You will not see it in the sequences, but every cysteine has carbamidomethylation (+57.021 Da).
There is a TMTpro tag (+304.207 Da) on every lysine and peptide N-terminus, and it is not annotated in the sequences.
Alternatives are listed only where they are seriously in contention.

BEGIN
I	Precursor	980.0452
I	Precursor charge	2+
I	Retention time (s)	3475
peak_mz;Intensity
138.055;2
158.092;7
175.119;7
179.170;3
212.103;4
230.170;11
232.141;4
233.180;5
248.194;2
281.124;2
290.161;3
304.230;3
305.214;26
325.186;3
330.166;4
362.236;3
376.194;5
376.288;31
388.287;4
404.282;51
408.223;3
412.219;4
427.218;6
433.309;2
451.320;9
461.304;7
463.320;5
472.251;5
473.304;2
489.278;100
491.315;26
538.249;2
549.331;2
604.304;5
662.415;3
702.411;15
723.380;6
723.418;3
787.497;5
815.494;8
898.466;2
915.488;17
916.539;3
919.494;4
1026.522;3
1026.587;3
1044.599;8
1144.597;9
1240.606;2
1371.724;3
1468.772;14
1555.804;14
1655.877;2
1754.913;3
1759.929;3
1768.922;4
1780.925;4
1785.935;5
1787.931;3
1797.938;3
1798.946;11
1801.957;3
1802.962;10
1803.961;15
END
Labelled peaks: {"175.119": "y1 +R", "232.141": "y2 +G", "376.194": "y4 +GS", "489.278": "y5 +L", "604.304": "y6 +D", "915.488": "y9 +PTL", "1144.597": "y11 +TQ", "1371.724": "y13 +NI", "1468.772": "y14 +P", "1555.804": "y15 +S", "404.282": "b1 +V", "491.315": "b2 +S", "702.411": "b4 +PN", "815.494": "b5 +I", "916.539": "b6 +T", "1044.599": "b7 +Q", "158.092": "y1-NH3", "472.251": "y5-NH3", "898.466": "y9-NH3", "1026.522": "y10-NH3", "473.304": "b2-H2O", "1026.587": "b7-H2O", "376.288": "a1", "463.320": "a2", "787.497": "a5", "212.103": "internal PN", "325.186": "internal PNI", "330.166": "internal TLD", "412.219": "internal SPNI", "427.218": "internal PTLD", "305.214": "intact tag"}
Putative IDs:
  VSPNITQPTLDLGSGR (confidence 0.99)
Elemental formula: C78[13C]7H144N22[15N]2O28; Intensity explained: 73%; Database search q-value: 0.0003; Protein match: Polynucleotide 5'-hydroxyl-kinase NOL9 (Nol9, A0A8I5YBW7); Species: Rattus norvegicus; Observed mass: 1958.076 Da; Order not shown by the fragments: P8-L10, G13-S14

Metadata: The sample derives from Rattus norvegicus. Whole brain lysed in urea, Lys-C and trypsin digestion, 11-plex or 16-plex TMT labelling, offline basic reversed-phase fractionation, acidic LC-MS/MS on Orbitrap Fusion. Digestion enzyme: trypsin. Fragmentation by HCD; spectra measured on Orbitrap Fusion.